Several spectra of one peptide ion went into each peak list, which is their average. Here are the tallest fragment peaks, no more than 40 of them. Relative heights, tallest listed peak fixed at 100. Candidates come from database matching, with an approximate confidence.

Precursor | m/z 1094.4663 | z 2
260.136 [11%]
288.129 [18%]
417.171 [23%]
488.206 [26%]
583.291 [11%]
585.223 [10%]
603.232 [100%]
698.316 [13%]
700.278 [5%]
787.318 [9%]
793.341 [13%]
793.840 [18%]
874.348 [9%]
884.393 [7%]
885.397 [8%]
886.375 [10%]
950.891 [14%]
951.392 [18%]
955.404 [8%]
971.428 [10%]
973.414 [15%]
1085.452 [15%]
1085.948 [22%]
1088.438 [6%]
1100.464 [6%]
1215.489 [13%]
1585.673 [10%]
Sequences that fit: {"TWEADPSSVDESWDNFFR": "99%"}
Modifications: none
Chemical formula: C98H130N24O34
Explained intensity: 100%
Backbone bonds with an ion: 13 of 17
Order not fixed by the main ion series: T1-W2, N15-R18
Fragment matches:
a2 260.136
b2 288.129
b3 417.171
b4 488.206
y4 583.291
b5-H2O 585.223
b5 603.232
y5 698.316
b6 700.278
b7 787.318
y13^2+ 793.341
y13^2+ M+1 793.840
b8 874.348
y6 884.393
y6 M+1 885.397
y15^2+ 886.375
y16^2+ 950.891
y16^2+ M+1 951.392
b9-H2O 955.404
y7 971.428
b9 973.414
prec-H2O^2+ 1085.452
prec-NH3^2+ 1085.948
b10 1088.438
y8 1100.464
y9 1215.489
y13 1585.673

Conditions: The sample was prepared from Zea mays. Fragmented by CID.